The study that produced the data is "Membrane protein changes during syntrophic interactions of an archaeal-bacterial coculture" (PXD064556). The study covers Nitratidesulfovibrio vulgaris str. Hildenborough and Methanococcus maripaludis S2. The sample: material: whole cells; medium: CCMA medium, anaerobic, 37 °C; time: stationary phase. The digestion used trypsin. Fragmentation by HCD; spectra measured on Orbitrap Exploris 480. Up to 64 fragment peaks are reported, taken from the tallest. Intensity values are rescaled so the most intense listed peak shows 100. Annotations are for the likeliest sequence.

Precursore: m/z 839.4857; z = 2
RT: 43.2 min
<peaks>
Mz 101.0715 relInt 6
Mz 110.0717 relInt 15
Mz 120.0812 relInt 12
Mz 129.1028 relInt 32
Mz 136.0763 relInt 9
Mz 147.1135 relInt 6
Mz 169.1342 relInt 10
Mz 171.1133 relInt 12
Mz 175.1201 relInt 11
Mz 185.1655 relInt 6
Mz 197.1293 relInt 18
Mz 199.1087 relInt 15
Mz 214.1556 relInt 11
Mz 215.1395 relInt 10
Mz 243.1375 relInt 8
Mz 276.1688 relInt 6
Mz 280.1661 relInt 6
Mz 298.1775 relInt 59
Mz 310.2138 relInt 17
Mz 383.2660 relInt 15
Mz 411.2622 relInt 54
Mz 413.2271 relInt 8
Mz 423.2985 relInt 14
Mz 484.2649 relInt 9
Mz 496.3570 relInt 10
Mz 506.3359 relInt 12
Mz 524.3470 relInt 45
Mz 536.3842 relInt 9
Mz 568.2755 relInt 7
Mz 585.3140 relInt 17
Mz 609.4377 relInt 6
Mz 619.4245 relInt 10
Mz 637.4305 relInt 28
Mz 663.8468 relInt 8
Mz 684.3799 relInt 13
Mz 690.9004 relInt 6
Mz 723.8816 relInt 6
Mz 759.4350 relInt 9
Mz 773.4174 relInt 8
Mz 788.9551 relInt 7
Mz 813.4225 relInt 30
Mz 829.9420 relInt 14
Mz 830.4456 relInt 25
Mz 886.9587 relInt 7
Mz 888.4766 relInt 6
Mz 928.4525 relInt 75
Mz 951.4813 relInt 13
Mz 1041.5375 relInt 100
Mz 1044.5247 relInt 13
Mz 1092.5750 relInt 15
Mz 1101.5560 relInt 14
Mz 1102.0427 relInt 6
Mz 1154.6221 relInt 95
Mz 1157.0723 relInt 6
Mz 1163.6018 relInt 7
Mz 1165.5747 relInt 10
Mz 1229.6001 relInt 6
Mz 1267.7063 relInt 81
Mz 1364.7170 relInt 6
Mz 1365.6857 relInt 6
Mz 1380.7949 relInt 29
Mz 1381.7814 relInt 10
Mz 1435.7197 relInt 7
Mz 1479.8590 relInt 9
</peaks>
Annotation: y9 (1041.5375); y10 (1154.6221); y11 (1267.7063); y8 (928.4525); b3 (298.1775); b4 (411.2622); b5 (524.3470); y7 (813.4225); y12 (1380.7949); b6 (637.4305); internal-PV (197.1293); y5 (585.3140); internal-PVI (310.2138); b2 (199.1087); H immonium (110.0717); a4 (383.2660); internal-PVIL (423.2985); y6 (684.3799); b5-H2O (506.3359); a2 (171.1133); y1 (175.1201); b6-H2O (619.4245); internal-PV-CO (169.1342); internal-PVILL (536.3842); y4 (484.2649); y13 (1479.8590); y3 (413.2271); y14^2+ (788.9551); y2 (276.1688); y12^2+ (690.9004); a6 (609.4377); b3-H2O (280.1661)
Best hit: TPVILLIDEVTAHTR [0.99]
Modifications: none | Formula: C75H128N20O23 | Precursor error: +6.4 ppm | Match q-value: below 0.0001 | From protein: Pyruvate ferredoxin oxidoreductase, alpha subunit, putative (DVU_1945, Q72AP7) | Taxon: Nitratidesulfovibrio vulgaris | Order not fixed by the main ion series: none
Apparently also in the isolation window: QIASNAGFEGSIVVER (2+, m/z 838.93): y7 (759.4350); y8 (888.4766); y10 (1092.5750); y14 (1435.7197)